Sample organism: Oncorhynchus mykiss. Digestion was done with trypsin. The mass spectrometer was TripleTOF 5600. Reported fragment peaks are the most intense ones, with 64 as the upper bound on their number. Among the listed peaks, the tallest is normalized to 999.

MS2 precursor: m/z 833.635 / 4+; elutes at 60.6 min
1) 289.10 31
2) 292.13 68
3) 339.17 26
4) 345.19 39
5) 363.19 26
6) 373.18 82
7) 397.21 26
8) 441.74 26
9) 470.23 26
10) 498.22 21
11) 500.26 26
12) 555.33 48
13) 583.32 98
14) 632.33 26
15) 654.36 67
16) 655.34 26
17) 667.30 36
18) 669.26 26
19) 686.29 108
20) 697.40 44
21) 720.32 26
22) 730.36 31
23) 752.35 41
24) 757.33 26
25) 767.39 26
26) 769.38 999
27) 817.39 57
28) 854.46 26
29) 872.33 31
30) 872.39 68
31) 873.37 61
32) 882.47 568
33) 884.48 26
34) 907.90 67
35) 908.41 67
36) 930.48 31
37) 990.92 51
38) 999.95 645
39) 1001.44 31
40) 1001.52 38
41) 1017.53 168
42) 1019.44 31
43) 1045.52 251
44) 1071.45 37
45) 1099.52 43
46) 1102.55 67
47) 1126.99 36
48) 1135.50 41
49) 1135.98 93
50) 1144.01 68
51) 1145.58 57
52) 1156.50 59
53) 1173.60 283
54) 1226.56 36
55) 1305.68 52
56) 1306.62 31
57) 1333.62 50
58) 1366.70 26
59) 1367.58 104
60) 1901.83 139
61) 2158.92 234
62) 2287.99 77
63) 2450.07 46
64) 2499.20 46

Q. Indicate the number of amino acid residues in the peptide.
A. Residue count: 27.

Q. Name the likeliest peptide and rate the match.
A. RSEPIADLYQC(cam)PSGFSRPNHFWSTC(cam)YR - high

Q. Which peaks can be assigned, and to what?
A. y5 = 686.29; y7 = 1019.44; y8 = 1156.50; y10 = 1367.58; y14^2+ = 907.90; y15 = 1901.83; y16^2+ = 999.95; y17 = 2158.92; y17^3+ = 720.32; y18^2+ = 1144.01; y19 = 2450.07; b3 = 373.18; b4 = 470.23; b5 = 583.32; b6 = 654.36; b7 = 769.38; b8 = 882.47; b8^2+ = 441.74; b9 = 1045.52; b10 = 1173.60; b11 = 1333.62; b11^2+ = 667.30; y5-17 = 669.26; y7-18 = 1001.44; y17-17^2+ = 1071.45; y18-17^2+ = 1135.50; b7-17 = 752.35; a3 = 345.19; a5 = 555.33; a9 = 1017.53; int(QC(cam)) = 289.10; int(YQ) = 292.13

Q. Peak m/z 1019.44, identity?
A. You are looking at y7 at m/z 1019.44, which corresponds to the last 7 residues (FWSTCYR), charge 1+.

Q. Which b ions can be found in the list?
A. b3, b4, b5, b6, b7, b8, b9, b10 and b11.

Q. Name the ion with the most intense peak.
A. m/z 769.38 = b7; the first 7 residues (RSEPIAD), charge 1+.

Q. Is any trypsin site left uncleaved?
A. Yes, 1: after R1.